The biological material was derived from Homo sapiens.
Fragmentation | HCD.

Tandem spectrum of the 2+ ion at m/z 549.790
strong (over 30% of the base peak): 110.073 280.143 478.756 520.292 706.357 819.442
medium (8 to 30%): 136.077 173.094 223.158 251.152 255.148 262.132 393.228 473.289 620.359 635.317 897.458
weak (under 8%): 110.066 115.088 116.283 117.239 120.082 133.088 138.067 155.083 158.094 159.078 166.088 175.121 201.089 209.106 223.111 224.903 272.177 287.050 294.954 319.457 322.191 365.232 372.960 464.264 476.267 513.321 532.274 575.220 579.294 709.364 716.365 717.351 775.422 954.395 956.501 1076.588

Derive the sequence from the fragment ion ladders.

Precursor m/z = 549.790, charge = 2+, neutral mass = 1097.565 Da.

Starting from water plus a proton (19.018), the y series reads from the C-terminus:
y1 175.121: +156.103 = R
y2 272.177: +97.056 = P
y4 520.292: +248.115 = tentatively F + T, order unknown
y5 635.317: +115.025 = D
y6 706.357: +71.040 = A
y7 819.442: +113.085 = L/I
y8 956.501: +137.059 = H
From the last y ion up to MH+: 142.07 = tentatively A + A

b ions read from the N-terminal end; the starting point is a proton (1.007):
b? 280.143: +279.136 = unidentified residues
b? 393.228: +113.085 = L/I
b? 464.264: +71.036 = A
b? 579.294: +115.030 = D

So far the sequence reads (142.07 Da)HLAD(248.115 Da)PR, with masses in place of the unread parts. L = Leu or Ile.

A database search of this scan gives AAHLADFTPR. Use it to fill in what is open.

Gap 142.07 -> AA (142.074)
Gap 248.115 -> FT (248.116)
Total: 1097.562 Da calculated, 1097.565 Da from the precursor.

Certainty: high, 90%
Peak identities: 110.073: H immonium | 115.088: a2 | 120.082: F immonium | 158.094: y1-NH3 | 175.121: y1 | 209.106: internal-AH | 223.158: internal-HL-CO | 251.152: internal-HL | 255.148: y2-NH3 | 262.132: b3-H2O | 272.177: y2 | 280.143: b3 | 322.191: internal-AHL | 365.232: a4 | 393.228: b4 | 464.264: b5 | 478.756: y8^2 | 520.292: y4 | 579.294: b6 | 635.317: y5 | 706.357: y6 | 819.442: y7 | 956.501: y8